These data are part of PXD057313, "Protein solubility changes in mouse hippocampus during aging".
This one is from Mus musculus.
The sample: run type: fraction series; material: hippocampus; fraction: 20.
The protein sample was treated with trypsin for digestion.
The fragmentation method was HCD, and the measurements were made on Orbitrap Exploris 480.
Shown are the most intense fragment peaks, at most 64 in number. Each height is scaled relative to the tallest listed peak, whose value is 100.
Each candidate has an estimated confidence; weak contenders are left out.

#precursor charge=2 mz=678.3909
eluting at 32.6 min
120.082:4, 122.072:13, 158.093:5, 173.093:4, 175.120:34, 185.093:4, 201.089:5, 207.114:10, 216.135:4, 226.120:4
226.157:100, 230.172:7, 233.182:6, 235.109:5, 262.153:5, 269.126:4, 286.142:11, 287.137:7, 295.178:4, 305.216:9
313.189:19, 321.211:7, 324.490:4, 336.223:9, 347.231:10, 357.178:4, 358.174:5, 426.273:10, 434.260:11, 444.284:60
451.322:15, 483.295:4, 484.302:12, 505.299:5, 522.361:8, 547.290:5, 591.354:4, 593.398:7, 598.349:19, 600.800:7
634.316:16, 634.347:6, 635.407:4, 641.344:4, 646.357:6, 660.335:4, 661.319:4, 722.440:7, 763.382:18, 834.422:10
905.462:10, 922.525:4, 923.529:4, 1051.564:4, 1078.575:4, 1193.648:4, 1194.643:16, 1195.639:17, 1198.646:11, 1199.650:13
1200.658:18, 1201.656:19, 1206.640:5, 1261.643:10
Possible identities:
- [TMTpro]-EAEEAAK[TMTpro] | probable, 90%
Mods: a TMTpro tag on the N-terminus and a TMTpro tag on K7
Calculated monoisotopic mass: 1354.7589 Da
Explained intensity: 16%
Bond coverage: 6 of 6
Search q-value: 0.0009
Source protein: Macoilin (Maco1, Q7TQE6)
Protein's organism: Mus musculus
Measured neutral mass: 1354.767 Da
Residues whose order the peaks leave open: none
Ion assignments:
120.082:4 <n/a>, 122.072:13 <n/a>, 158.093:5 <n/a>, 173.093:4 <n/a>, 175.120:34 <n/a>, 185.093:4 <n/a>, 201.089:5 <n/a>, 207.114:10 <n/a>, 216.135:4 <n/a>, 226.120:4 <n/a>
226.157:100 <n/a>, 230.172:7 <n/a>, 233.182:6 <n/a>, 235.109:5 <n/a>, 262.153:5 <n/a>, 269.126:4 <n/a>, 286.142:11 <n/a>, 287.137:7 <n/a>, 295.178:4 <n/a>, 305.216:9 <tag ion>
313.189:19 <n/a>, 321.211:7 <n/a>, 324.490:4 <n/a>, 336.223:9 <n/a>, 347.231:10 <n/a>, 357.178:4 <n/a>, 358.174:5 <n/a>, 426.273:10 <n/a>, 434.260:11 <b1>, 444.284:60 <n/a>
451.322:15 <y1>, 483.295:4 <n/a>, 484.302:12 <n/a>, 505.299:5 <b2>, 522.361:8 <y2>, 547.290:5 <n/a>, 591.354:4 <n/a>, 593.398:7 <y3>, 598.349:19 <n/a>, 600.800:7 <n/a>
634.316:16 <n/a>, 634.347:6 <b3>, 635.407:4 <n/a>, 641.344:4 <n/a>, 646.357:6 <n/a>, 660.335:4 <n/a>, 661.319:4 <n/a>, 722.440:7 <y4>, 763.382:18 <b4>, 834.422:10 <b5>
905.462:10 <b6>, 922.525:4 <y6>, 923.529:4 <y6 isotope>, 1051.564:4 <n/a>, 1078.575:4 <n/a>, 1193.648:4 <n/a>, 1194.643:16 <n/a>, 1195.639:17 <n/a>, 1198.646:11 <n/a>, 1199.650:13 <n/a>
1200.658:18 <n/a>, 1201.656:19 <n/a>, 1206.640:5 <n/a>, 1261.643:10 <n/a>